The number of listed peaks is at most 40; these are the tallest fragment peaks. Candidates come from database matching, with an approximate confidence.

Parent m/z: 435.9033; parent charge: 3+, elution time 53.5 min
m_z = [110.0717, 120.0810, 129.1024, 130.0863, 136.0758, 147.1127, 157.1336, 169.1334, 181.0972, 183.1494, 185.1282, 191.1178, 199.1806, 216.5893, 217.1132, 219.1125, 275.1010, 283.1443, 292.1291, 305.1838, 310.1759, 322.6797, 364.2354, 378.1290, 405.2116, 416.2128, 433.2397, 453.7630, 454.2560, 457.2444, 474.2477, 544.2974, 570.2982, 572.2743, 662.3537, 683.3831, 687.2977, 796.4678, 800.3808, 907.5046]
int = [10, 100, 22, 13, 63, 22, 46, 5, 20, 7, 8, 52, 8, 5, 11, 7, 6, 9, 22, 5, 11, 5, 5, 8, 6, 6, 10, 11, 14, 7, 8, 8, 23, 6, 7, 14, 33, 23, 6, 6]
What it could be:
1. AFYQLIHQGTK: 0.99
Mods: none; Monoisotopic mass: 1304.6877 Da; Bond coverage: 7 of 10; Organism: Mus musculus; Termini: one end was not made by the enzyme; Order not fixed by the main ion series: A1-F2, Y3-Q4, G9-T10
Fragment ions:
| m/z | ion |
|---|---|
| 120.0810 | Imm-F |
| 136.0758 | Imm-Y |
| 191.1178 | a2 |
| 570.2982 | y5 |
| 796.4678 | y7 |
| 292.1291 | int. YQ |
| 129.1024 | y1-H2O |
| 147.1127 | y1 |
| 454.2560 | y8-NH3²⁺ |
| 683.3831 | y6 |
| 130.0863 | y1-NH3 |
| 453.7630 | y8-H2O²⁺ |
| 110.0717 | Imm-H |
| 433.2397 | y4 |
| 544.2974 | y9²⁺ |
| 219.1125 | b2 |
| 405.2116 | int. YQL |
| 416.2128 | y4-NH3 |
| 907.5046 | y8-NH3 |
| 305.1838 | y3 |
| 364.2354 | int. LIH |

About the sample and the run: The sample derives from Mus musculus. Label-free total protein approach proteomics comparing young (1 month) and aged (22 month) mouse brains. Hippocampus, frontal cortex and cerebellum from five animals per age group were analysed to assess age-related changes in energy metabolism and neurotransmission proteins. The sample: strain: C57BL/10J; extract: SDS lysate, MED FASP LysC and trypsin digest. Proteolytic enzyme: trypsin. Setup: Q Exactive HF, HCD.